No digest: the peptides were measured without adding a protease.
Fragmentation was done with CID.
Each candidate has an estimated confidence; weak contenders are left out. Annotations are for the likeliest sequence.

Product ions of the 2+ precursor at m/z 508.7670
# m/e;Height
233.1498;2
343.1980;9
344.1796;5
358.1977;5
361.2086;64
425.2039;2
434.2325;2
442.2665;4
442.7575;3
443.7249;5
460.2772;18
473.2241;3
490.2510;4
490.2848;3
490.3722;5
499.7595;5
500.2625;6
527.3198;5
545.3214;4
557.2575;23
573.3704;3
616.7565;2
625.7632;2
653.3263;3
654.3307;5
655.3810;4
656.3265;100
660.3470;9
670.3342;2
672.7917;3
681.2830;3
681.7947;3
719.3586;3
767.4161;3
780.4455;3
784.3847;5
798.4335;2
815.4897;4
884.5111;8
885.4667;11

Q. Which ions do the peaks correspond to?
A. y2 +TL at 233.1498 | y3 +Q at 361.2086 | y4 +V at 460.2772 | b5 at 557.2575 | b6 +V at 656.3265 | b7 +Q at 784.3847 | y3-H2O at 343.1980 | y3-NH3 at 344.1796 | y4-H2O at 442.2665 | y7-H2O at 798.4335 | p-H2O^2+ at 499.7595 | p-H2O^2+ isotope at 500.2625

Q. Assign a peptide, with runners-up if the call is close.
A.
* AEQDLVQTL [99%]